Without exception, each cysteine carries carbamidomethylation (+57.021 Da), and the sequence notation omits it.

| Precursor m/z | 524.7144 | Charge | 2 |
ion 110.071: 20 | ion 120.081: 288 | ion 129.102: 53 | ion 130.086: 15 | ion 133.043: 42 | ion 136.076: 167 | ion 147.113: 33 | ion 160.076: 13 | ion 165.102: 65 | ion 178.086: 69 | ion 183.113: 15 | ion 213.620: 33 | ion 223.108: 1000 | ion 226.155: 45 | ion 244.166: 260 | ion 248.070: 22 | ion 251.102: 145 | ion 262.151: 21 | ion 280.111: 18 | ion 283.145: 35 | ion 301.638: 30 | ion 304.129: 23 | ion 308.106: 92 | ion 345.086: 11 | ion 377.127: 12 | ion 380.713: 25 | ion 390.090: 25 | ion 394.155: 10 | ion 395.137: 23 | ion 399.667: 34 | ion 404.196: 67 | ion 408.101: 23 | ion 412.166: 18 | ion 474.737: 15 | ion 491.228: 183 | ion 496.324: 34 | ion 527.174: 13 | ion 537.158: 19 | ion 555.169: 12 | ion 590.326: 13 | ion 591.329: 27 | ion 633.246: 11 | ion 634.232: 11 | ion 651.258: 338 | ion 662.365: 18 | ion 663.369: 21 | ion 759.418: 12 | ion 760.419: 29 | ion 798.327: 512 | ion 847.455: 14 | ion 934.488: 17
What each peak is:
y1	147.113
y2	244.166
y3	404.196
y4	491.228
y5	651.258
y6	798.327
y6^2+	399.667
b2	251.102
y1-H2O	129.102
y1-NH3	130.086
y2-H2O	226.155
y5-H2O	633.246
y5-NH3	634.232
a2	223.108
int(CS)	248.070
int(FC-CO)	280.111
int(FC)	308.106
int(FCS-H2O)	377.127
int(CSC-H2O)	390.090
int(FCS)	395.137
int(CSC)	408.101
int(FCSC)	555.169
imm(F)	120.081
imm(C(cam))	133.043
imm(Y)	136.076
Interpretation: SYFCSCPK (high, 99%)
PTMs: only the fixed ones
Chemical formula: C45H65N11O14S2
Calculated mass: 1047.4154 Da
Matched intensity: 85%
Protein match: Vitamin K-dependent protein Z (proz.L, A0A1L8HH14)
Protein positions: 108-115
Taxon: Xenopus laevis
Order not fixed by the main ion series: S1-Y2

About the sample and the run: organism=Xenopus laevis. Sample conditions: material: calvaria bone (frontoparietal); time: stage NF60 (metamorphic tadpole). Proteolysis: trypsin. What were the spectra measured on? Q Exactive HF-X. Peaks come from MaxQuant's processed lists, in which most multiply charged fragments are given as 1+.